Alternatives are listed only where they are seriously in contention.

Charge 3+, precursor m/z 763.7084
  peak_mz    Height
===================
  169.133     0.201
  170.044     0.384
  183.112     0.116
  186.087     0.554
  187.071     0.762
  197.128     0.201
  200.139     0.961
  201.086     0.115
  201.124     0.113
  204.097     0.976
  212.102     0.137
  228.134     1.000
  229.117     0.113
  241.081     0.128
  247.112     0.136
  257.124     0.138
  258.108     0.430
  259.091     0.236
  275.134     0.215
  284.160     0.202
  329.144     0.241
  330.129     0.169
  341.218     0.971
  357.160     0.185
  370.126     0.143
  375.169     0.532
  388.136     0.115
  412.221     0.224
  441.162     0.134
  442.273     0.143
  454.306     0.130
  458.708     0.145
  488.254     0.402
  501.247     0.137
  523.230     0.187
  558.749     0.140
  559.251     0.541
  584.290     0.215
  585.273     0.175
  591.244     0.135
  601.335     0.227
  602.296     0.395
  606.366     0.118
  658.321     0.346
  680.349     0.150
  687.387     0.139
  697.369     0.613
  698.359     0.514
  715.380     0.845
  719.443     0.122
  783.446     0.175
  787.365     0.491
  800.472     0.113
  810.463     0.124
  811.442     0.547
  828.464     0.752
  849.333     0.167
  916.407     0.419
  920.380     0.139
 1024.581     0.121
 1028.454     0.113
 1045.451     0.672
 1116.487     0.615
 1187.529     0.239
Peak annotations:
y2: 204.10
y3: 275.13
b2: 228.13
b3: 341.22
b4: 501.25
b5: 602.30
b6: 715.38
b7: 828.46
b9: 1024.58
y2-H2O: 186.09
y2-NH3: 187.07
y3-H2O: 257.12
y3-NH3: 258.11
y4-NH3: 329.14
b5-H2O: 584.29
b5-NH3: 585.27
b6-H2O: 697.37
b6-NH3: 698.36
b7-NH3: 811.44
a2: 200.14
a6: 687.39
a7: 800.47
internal PV-CO: 169.13
internal PV: 197.13
internal EA: 201.09
internal VE-CO: 201.12
internal VE: 229.12
internal EE-H2O: 241.08
internal M(+15.99)V: 247.11
internal EE: 259.09
internal PVS: 284.16
internal EEA: 330.13
internal IC(+57.02)T-H2O: 357.16
internal EEE-H2O: 370.13
internal IC(+57.02)T: 375.17
internal EEE: 388.14
internal PVSQ: 412.22
internal LIC(+57.02)T: 488.25
internal PVSQM(+15.99): 559.25
internal PVSQM(+15.99)V: 658.32
Call: NLIC(+57.02)TLLPVSQM(+15.99)VEEEAAANA
Confidence in the match: 90%
Close rivals: none close
Modifications: carbamidomethylation on C4 and oxidation on M12
Formula: C96H161N25O35S2
Calculated mass: 2288.1028 Da
Precursor mass error: +0.2 ppm
Explained intensity: 73%
Backbone bonds with an ion: 9 of 20
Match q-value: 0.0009
Measured neutral mass: 2288.103 Da
Stretches of unproven order: N1-L2, P8-V9, S10-A18, N20-A21

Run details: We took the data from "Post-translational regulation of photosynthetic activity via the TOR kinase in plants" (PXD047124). The sample is from Nicotiana benthamiana. Sample details: material: leaf; treatment: biotin labelling; time: 30 min; extract: streptavidin enrichment of biotinylated proteins. The sample was digested using trypsin. Fragmentation by HCD; spectra measured on Q Exactive.